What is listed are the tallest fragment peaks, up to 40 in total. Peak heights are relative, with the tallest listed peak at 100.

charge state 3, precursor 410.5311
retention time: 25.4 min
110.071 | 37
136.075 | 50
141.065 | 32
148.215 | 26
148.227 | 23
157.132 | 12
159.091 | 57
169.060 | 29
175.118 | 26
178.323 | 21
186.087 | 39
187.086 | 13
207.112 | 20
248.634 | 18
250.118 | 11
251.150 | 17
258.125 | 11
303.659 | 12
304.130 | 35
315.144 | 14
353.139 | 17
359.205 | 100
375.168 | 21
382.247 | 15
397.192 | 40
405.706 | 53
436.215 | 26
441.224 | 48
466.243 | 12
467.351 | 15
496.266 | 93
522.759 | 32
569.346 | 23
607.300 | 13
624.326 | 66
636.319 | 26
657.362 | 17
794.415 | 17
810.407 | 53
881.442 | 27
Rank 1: ANYAWQHPSR [99%]
Modified residues: none
Chemical formula: C55H76N18O15
Precursor mass error: -1.9 ppm
Bond coverage: 7 of 9
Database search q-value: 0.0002
Order not fixed by the main ion series: A1-N2, P8-S9
Identified fragments: 359.205 y3, 496.266 y4, 624.326 y5, 159.091 immonium W, 810.407 y6, 405.706 y6^2+, 136.075 immonium Y, 441.224 y7^2+, 397.192 y6-NH3^2+, 186.087 b2, 110.071 immonium H, 522.759 y8^2+, 169.060 b2-NH3, 881.442 y7, 175.118 y1, 248.634 y4^2+, 315.144 int WQ, 607.300 y5-NH3, 303.659 y5-H2O^2+, 258.125 int AW

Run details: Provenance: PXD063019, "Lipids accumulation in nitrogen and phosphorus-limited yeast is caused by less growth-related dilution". The study covers Yarrowia lipolytica and Rhodotorula toruloides. The sample: strain: IFO0880; material: cells; method: label-free data-dependent acquisition, Orbitrap Fusion Lumos. enzyme=trypsin. Acquired with HCD fragmentation.